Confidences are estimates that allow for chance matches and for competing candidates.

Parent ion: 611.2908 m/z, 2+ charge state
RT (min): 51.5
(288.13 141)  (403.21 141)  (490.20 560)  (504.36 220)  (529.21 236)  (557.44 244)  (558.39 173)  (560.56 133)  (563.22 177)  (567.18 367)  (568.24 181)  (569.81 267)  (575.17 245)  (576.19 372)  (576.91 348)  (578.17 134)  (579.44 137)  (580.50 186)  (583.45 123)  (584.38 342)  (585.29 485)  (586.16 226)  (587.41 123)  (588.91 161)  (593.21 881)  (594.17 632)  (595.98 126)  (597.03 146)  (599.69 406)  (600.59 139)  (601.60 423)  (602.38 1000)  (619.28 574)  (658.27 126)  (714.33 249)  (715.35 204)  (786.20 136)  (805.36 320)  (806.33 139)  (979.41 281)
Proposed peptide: ELSSWESDLR (prob. 0.99)
Modifications: none; Molecular formula: C52H80N14O20; Calculated mass: 1220.5673 Da; Measured neutral mass: 1220.567 Da; Order not shown by the fragments: E1-L2, L9-R10
Assigned peaks:
y2 288.13
y3 403.21
y4 490.20
b5-H2O 585.29
b5-H2O isotope 586.16
precursor-H2O(2+) 602.38
y5 619.28
b6-H2O 714.33
y6 805.36
y6 isotope 806.33
y8 979.41

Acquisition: Digest: trypsin. Note that fragmentation was by CID. Low-resolution MS/MS; allow 0.5 m/z on fragment masses.